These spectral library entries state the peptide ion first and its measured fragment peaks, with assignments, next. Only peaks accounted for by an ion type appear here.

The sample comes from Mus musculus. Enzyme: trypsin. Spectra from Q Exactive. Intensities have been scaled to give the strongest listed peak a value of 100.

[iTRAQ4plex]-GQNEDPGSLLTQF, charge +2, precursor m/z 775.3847
m/z 101.07 abundance 3 ion immonium Q
m/z 102.06 abundance 3 ion immonium E
m/z 120.08 abundance 7 ion immonium F
m/z 145.11 abundance 7 ion intact tag
m/z 155.08 abundance 3 ion int. PG
m/z 166.09 abundance 5 ion y1
m/z 197.13 abundance 4 ion int. LT-H2O
m/z 202.13 abundance 2 ion b1
m/z 212.10 abundance 2 ion int. TQ-H2O
m/z 215.14 abundance 3 ion int. LT
m/z 224.10 abundance 9 ion int. PGS-H2O
m/z 230.11 abundance 17 ion int. TQ
m/z 242.11 abundance 4 ion int. PGS
m/z 270.11 abundance 2 ion int. DPG
m/z 276.13 abundance 18 ion y2-H2O
m/z 277.12 abundance 16 ion y2-NH3
m/z 294.14 abundance 3 ion y2
m/z 302.19 abundance 2 ion a2
m/z 330.19 abundance 7 ion b2
m/z 355.20 abundance 4 ion int. PGSL
m/z 378.17 abundance 3 ion y3-NH3
m/z 395.19 abundance 2 ion y3
m/z 444.23 abundance 10 ion b3
m/z 545.28 abundance 5 ion a4
m/z 573.27 abundance 14 ion b4
m/z 670.29 abundance 7 ion b5-H2O
m/z 671.28 abundance 8 ion b5-NH3
m/z 688.30 abundance 100 ion b5
m/z 824.36 abundance 3 ion b7-H2O
m/z 842.38 abundance 10 ion b7
m/z 901.41 abundance 4 ion a8
m/z 911.40 abundance 35 ion b8-H2O
m/z 929.41 abundance 18 ion b8
m/z 1024.48 abundance 11 ion b9-H2O
m/z 1042.49 abundance 8 ion b9
ID confidence: firm

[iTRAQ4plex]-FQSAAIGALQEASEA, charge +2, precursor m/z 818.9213
m/z 101.07 abundance 5 ion immonium Q
m/z 102.06 abundance 4 ion immonium E
m/z 120.08 abundance 3 ion immonium F
m/z 141.07 abundance 4 ion int. SA-H2O
m/z 145.11 abundance 7 ion intact tag
m/z 157.13 abundance 3 ion int. AI-CO
m/z 159.08 abundance 3 ion int. SA
m/z 185.13 abundance 2 ion int. AI
m/z 189.09 abundance 8 ion int. SE-CO
m/z 199.07 abundance 7 ion int. SE-H2O
m/z 201.09 abundance 17 ion y2-H2O
m/z 217.08 abundance 15 ion int. SE
m/z 230.11 abundance 3 ion int. SAA
m/z 240.10 abundance 6 ion int. QE-H2O
m/z 242.15 abundance 18 ion int. LQ
m/z 258.11 abundance 16 ion int. QE
m/z 288.12 abundance 5 ion y3-H2O
m/z 292.18 abundance 10 ion b1
m/z 306.13 abundance 3 ion y3
m/z 311.14 abundance 3 ion int. QEA-H2O
m/z 313.19 abundance 3 ion int. ALQ
m/z 329.14 abundance 7 ion int. QEA
m/z 371.19 abundance 4 ion int. LQE
m/z 420.24 abundance 11 ion b2
m/z 442.23 abundance 3 ion int. ALQE
m/z 489.26 abundance 10 ion b3-H2O
m/z 507.27 abundance 15 ion b3
m/z 550.31 abundance 6 ion a4
m/z 560.29 abundance 24 ion b4-H2O
m/z 578.30 abundance 48 ion b4
m/z 621.35 abundance 4 ion a5
m/z 649.34 abundance 100 ion b5
m/z 734.43 abundance 4 ion a6
m/z 762.43 abundance 28 ion b6
m/z 890.48 abundance 41 ion b8
m/z 1003.57 abundance 5 ion b9
ID confidence: firm

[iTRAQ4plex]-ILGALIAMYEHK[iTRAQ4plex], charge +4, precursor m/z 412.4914
m/z 104.05 abundance 8 ion immonium M
m/z 110.07 abundance 20 ion immonium H
m/z 136.08 abundance 51 ion immonium Y
m/z 145.11 abundance 26 ion intact tag
m/z 157.13 abundance 14 ion int. AL-CO
m/z 175.09 abundance 27 ion int. AM-CO
m/z 185.13 abundance 15 ion int. AL
m/z 203.09 abundance 14 ion int. AM
m/z 214.64 abundance 26 ion y2++
m/z 230.20 abundance 9 ion a1
m/z 258.19 abundance 22 ion b1
m/z 265.12 abundance 12 ion int. YE-CO
m/z 267.12 abundance 20 ion int. MY-CO
m/z 270.16 abundance 20 ion y3-H2O++
m/z 279.16 abundance 8 ion y3++
m/z 291.21 abundance 63 ion y1
m/z 293.11 abundance 4 ion int. YE
m/z 295.11 abundance 6 ion int. MY
m/z 360.69 abundance 23 ion y4++
m/z 366.15 abundance 5 ion int. AMY
m/z 371.28 abundance 9 ion b2
m/z 410.26 abundance 7 ion y2-H2O
m/z 426.21 abundance 15 ion y5++
m/z 428.27 abundance 52 ion y2
m/z 428.30 abundance 60 ion b3
m/z 430.17 abundance 3 ion int. YEH
m/z 461.73 abundance 13 ion y6++
m/z 471.34 abundance 24 ion a4
m/z 499.34 abundance 100 ion b4
m/z 539.30 abundance 20 ion y3-H2O
m/z 557.32 abundance 26 ion y3
m/z 584.42 abundance 5 ion a5
m/z 612.42 abundance 15 ion b5
m/z 720.38 abundance 30 ion y4
m/z 851.42 abundance 8 ion y5
m/z 922.46 abundance 5 ion y6
ID confidence: firm

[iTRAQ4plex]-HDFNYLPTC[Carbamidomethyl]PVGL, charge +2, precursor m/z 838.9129
m/z 110.07 abundance 9 ion immonium H
m/z 120.08 abundance 5 ion immonium F
m/z 133.04 abundance 19 ion immonium C(cam)
m/z 136.08 abundance 23 ion immonium Y
m/z 145.11 abundance 16 ion intact tag
m/z 169.13 abundance 73 ion int. PV-CO
m/z 171.11 abundance 8 ion y2-H2O
m/z 181.10 abundance 14 ion int. PT-H2O
m/z 189.12 abundance 4 ion y2
m/z 197.13 abundance 27 ion int. PV
m/z 199.11 abundance 8 ion int. PT
m/z 254.15 abundance 12 ion int. PVG
m/z 258.09 abundance 5 ion int. C[Carbamidomethyl]P
m/z 282.17 abundance 9 ion b1
m/z 288.19 abundance 5 ion y3
m/z 341.13 abundance 24 ion int. PTC[Carbamidomethyl]-H2O
m/z 357.16 abundance 22 ion int. C[Carbamidomethyl]PV
m/z 359.14 abundance 14 ion int. PTC[Carbamidomethyl]
m/z 385.24 abundance 24 ion y4
m/z 397.19 abundance 32 ion b2
m/z 516.27 abundance 6 ion a3
m/z 544.26 abundance 15 ion b3
m/z 545.27 abundance 6 ion y5
m/z 555.26 abundance 5 ion int. PTC[Carbamidomethyl]PV
m/z 630.31 abundance 4 ion a4
m/z 658.31 abundance 84 ion b4
m/z 793.37 abundance 42 ion a5
m/z 803.35 abundance 5 ion b5-H2O
m/z 821.37 abundance 100 ion b5
m/z 906.46 abundance 14 ion a6
m/z 917.43 abundance 5 ion b6-NH3
m/z 934.45 abundance 51 ion b6
m/z 1114.54 abundance 4 ion b8-H2O
ID confidence: firm